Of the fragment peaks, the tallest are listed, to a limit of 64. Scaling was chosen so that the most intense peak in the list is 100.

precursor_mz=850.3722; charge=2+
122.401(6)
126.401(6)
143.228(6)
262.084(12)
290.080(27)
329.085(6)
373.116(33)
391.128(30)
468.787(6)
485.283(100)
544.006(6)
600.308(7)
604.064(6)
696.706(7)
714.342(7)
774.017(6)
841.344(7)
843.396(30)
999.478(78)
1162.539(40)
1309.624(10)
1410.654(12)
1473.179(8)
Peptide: C[+57.0215]ETFYGVENDPNVR
Confidence: 0.99
PTMs: carbamidomethylation on C1; Formula: C72H106N20O26S; Calculated monoisotopic mass: 1698.7308 Da; Mass error: -0.6 ppm; Intensity explained: 85%; Bonds covered: 8 of 13; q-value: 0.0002; Species: Flavobacterium johnsoniae; Observed mass: 1698.730 Da; Stretches of unproven order: C1-E2, G6-V7, P11-R14
Fragment assignments: 485.283 -> y4+, 600.308 -> y5+ +D, 714.342 -> y6+ +N, 843.396 -> y7+ +E, 999.478 -> y9+ +GV, 1162.539 -> y10+ +Y, 1309.624 -> y11+ +F, 1410.654 -> y12+ +T, 290.080 -> b2+ +C[+57.0215]E, 391.128 -> b3+ +T, 373.116 -> b3-H2O+, 262.084 -> a2+

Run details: The material is from Flavobacterium johnsoniae. Digestion was done with trypsin. The measurements were made on Q Exactive Plus. Fragment peaks have been charge-reduced to 1+ wherever their charge could be determined.